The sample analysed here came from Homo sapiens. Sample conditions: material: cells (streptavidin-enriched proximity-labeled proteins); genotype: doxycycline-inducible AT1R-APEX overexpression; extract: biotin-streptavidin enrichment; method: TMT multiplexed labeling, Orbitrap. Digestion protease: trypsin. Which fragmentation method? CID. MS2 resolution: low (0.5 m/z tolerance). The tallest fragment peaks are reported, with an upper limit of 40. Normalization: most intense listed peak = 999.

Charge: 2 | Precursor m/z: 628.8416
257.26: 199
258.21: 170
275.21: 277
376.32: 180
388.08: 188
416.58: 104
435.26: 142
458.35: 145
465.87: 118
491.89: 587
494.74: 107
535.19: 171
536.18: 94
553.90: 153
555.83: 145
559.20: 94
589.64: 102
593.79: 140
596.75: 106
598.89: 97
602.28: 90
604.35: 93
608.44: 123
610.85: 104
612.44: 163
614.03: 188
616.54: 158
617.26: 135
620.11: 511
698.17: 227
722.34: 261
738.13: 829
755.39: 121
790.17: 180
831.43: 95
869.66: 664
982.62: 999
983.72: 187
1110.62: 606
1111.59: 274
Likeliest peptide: [TMT6plex]-DITYFIQQ (prob. 99%)
Chemical formula: C56[13C]4H90N11[15N]O17
Calculated monoisotopic mass: 1255.6651 Da
Error: +2.8 ppm
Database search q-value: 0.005
Peptide ends: one end was not made by the enzyme
Order not fixed by the main ion series: D1-I2
Ions assigned: 275.21 = y2 +QQ; 388.08 = y3 +I; 535.19 = y4 +F; 698.17 = y5 +Y; 458.35 = b2 +[TMT6plex]-DI; 559.20 = b3 +T; 722.34 = b4 +Y; 869.66 = b5 +F; 982.62 = b6 +I; 1110.62 = b7 +Q; 257.26 = y2-H2O; 620.11 = precursor-H2O++; 983.72 = b6 13C; 1111.59 = b7 13C